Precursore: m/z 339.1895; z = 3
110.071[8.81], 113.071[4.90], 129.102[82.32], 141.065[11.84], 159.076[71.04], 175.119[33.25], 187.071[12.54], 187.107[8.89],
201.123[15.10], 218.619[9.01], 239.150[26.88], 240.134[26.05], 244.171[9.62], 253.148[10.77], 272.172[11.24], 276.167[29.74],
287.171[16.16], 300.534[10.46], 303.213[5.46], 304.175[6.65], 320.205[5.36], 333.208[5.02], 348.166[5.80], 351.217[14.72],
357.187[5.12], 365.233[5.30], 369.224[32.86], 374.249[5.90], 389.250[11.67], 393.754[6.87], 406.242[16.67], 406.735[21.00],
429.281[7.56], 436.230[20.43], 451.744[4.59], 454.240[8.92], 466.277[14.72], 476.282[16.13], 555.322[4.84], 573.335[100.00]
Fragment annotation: 159.076 a2; 175.119 y1; 187.071 b2; 201.123 int. SL; 276.167 y2; 287.171 y5++; 351.217 y6++; 389.250 y3; 406.242 y7-H2O++; 406.735 y7-NH3++; 476.282 y4; 555.322 y5-H2O; 573.335 y5
Candidates, best first: {"DAQKPSLTR": "99%"}
Mods: none; Elemental formula: C42H74N14O15; Monoisotopic mass: 1014.5458 Da; Matched intensity: 50%; Cleavages seen: 7 of 8; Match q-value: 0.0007; Protein: ATP-binding cassette sub-family C member 4 (ABCC4, O15439); Neutral mass: 1014.547 Da

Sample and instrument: Origin (species): Homo sapiens. Experimental condition: strain: LP-1; material: cell line MHC class I immunopeptides; extract: 50% acetonitrile C18 elution. The peptides were not produced by a protease digestion step. Instrument = Q Exactive; fragmentation = HCD.